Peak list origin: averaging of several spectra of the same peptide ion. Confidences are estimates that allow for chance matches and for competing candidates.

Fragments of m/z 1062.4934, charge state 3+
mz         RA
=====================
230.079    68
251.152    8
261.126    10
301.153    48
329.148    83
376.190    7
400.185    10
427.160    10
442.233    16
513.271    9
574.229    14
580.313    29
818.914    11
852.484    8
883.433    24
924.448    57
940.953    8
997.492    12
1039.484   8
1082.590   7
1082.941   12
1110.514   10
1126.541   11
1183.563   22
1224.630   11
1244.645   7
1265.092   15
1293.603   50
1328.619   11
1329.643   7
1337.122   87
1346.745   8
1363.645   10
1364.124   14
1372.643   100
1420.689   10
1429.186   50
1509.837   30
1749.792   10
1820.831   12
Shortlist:
* DGGVIASGYNEELDEWRALADGATDYLER (almost certain)
Formula: C137H205N37O51
Calculated mass: 3184.4585 Da
Share of listed intensity explained: 81%
Backbone bonds with an ion: 16 of 28
Protein: DNA mismatch repair protein MutS (mutS, P23909)
Protein positions: 421-449
Stretches of unproven order: D1-G3, W16-L19, G22-D25, Y26-R29
Fragment matches: 580.313 -> y4; 924.448 -> y8; 1039.484 -> y9; 1110.514 -> y10; 818.914 -> y14^2; 883.433 -> y15^2; 940.953 -> y16^2; 997.492 -> y17^2; 1126.541 -> y19^2; 1183.563 -> y20^2; 1265.092 -> y21^2; 1293.603 -> y22^2; 1337.122 -> y23^2; 1372.643 -> y24^2; 1429.186 -> y25^2; 230.079 -> b3; 329.148 -> b4; 442.233 -> b5; 513.271 -> b6; 1328.619 -> y23-NH3^2; 1363.645 -> y24-H2O^2; 1364.124 -> y24-NH3^2; 301.153 -> a4

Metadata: Derived from Escherichia coli. Fragmentation technique: HCD.